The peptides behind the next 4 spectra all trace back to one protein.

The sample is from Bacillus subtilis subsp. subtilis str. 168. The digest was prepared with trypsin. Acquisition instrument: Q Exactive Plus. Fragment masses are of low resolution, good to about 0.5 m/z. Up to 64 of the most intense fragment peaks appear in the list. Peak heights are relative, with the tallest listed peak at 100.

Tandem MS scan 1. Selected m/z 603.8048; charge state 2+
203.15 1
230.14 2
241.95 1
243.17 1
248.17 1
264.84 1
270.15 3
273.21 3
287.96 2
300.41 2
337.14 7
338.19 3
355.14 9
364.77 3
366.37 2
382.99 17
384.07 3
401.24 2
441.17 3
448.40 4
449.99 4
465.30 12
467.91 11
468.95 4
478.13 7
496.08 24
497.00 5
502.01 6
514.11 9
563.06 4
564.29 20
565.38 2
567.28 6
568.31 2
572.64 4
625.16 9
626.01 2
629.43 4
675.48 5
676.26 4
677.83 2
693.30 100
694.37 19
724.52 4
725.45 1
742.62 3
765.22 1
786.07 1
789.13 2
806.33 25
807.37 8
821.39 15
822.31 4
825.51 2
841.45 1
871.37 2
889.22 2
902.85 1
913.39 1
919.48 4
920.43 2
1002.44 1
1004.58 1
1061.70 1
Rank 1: EGTLIEVM[+15.9949]NGK
ID confidence: secure, 99%
Other candidates: none
Fragment ions: y6 at 693.30; y7 at 806.33; y5 at 564.29; y6 isotope at 694.37; y4 at 465.30; b6-H2O at 625.16; y7 isotope at 807.37; b7-H2O at 724.52; y8 at 919.48; b3-H2O at 270.15; b8-H2O at 871.37; b4 at 401.24; y8 isotope at 920.43; y5 isotope at 565.38; b3 at 287.96; b6-H2O isotope at 626.01; b7-H2O isotope at 725.45

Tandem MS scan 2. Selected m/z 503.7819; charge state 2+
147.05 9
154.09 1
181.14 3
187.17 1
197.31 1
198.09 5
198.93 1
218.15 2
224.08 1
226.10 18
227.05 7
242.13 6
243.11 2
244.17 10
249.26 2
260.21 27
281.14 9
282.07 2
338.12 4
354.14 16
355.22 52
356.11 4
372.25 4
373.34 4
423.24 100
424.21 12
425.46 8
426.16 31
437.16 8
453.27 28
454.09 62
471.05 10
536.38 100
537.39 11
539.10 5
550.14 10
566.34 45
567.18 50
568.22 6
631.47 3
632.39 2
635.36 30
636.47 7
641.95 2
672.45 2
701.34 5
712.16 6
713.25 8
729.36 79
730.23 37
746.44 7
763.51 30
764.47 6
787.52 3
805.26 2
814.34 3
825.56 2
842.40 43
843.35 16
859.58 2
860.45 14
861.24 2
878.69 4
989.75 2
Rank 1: QDQVLYLK
ID confidence: secure, 99%
Other candidates: none
Fragment ions: y4 at 536.38; y3 at 423.24; b6-H2O at 729.36; b3-NH3 at 355.22; b5-H2O at 566.34; b7-H2O at 842.40; b6-H2O isotope at 730.23; y6 at 763.51; y5 at 635.36; b4-H2O at 453.27; y2 at 260.21; b2-H2O at 226.10; b3-H2O at 354.14; b7-H2O isotope at 843.35; b7 at 860.45; y3 isotope at 424.21; y4 isotope at 537.39; b2 at 244.17; y1 at 147.05; y6-NH3 at 746.44; y5 isotope at 636.47; y2-H2O at 242.13; y6 isotope at 764.47; b3-NH3 isotope at 356.11; b3 at 372.25

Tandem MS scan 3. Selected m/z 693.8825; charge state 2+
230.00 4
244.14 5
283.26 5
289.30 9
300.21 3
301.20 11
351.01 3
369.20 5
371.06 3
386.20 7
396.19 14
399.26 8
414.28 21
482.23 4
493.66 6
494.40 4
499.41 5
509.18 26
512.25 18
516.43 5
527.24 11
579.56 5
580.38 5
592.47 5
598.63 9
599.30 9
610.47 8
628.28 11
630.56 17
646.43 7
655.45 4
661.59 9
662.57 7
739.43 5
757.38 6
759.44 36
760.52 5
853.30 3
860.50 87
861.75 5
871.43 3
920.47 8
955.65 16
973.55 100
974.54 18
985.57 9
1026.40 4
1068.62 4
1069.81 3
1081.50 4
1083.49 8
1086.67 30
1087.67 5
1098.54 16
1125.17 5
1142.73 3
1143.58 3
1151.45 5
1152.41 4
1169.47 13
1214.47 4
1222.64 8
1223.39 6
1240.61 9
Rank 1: TAGAILTENNIAAK
ID confidence: secure, 99%
Other candidates: none
Fragment ions: y9 at 973.55; y8 at 860.50; y7 at 759.44; y10 at 1086.67; b6-H2O at 509.18; b5 at 414.28; y9 isotope at 974.54; y6 at 630.56; b11 at 1098.54; y9-H2O at 955.65; b5-H2O at 396.19; b12 at 1169.47; b7 at 628.28; b4 at 301.20; b6 at 527.24; b10 at 985.57; y3 at 289.30; b13 at 1240.61; b13-H2O at 1222.64; b7-H2O at 610.47; a5 at 386.20; b8 at 757.38; b8-H2O at 739.43; y10 isotope at 1087.67; y5 at 516.43; y7 isotope at 760.52; y11++ at 579.56; b4-H2O at 283.26; b11-NH3 at 1081.50; y10-H2O at 1068.62; b3 at 230.00; b9 at 871.43; y10-H2O isotope at 1069.81

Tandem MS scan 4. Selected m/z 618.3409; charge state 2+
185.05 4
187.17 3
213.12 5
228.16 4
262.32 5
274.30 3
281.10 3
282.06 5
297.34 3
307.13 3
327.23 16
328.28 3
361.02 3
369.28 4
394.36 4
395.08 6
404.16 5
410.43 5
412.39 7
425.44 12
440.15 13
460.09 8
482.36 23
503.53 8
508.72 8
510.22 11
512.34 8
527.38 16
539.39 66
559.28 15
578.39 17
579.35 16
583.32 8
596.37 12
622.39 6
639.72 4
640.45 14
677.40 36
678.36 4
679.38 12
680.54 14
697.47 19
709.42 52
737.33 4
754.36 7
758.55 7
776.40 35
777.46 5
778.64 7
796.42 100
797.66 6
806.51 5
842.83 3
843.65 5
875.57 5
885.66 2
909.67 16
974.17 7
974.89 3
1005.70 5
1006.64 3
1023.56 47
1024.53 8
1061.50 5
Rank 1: VINLSLGGGYSR
ID confidence: secure, 99%
Other candidates: none
Fragment ions: y8 at 796.42; y5 at 539.39; y7 at 709.42; y10 at 1023.56; y4 at 482.36; b7 at 697.47; y6-H2O at 578.39; b5 at 527.38; y9 at 909.67; b3 at 327.23; b7-NH3 at 680.54; b6 at 640.45; y6 at 596.37; y3 at 425.44; b7-H2O at 679.38; b5-NH3 at 510.22; y10 isotope at 1024.53; y10-H2O++ at 503.53; y10++ at 512.34; b8 at 754.36; a4 at 412.39; b6-H2O at 622.39; y2 at 262.32; b2 at 213.12; b11 at 1061.50

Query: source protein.
Cell wall-associated protease (wprA, P54423).

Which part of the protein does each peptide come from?
TAGAILTENNIAAK (302-315), VINLSLGGGYSR (555-566), EGTLIEVMNGK (754-764), QDQVLYLK (787-794).

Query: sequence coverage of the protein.
Sequence coverage is 5% (45 of 894 residues).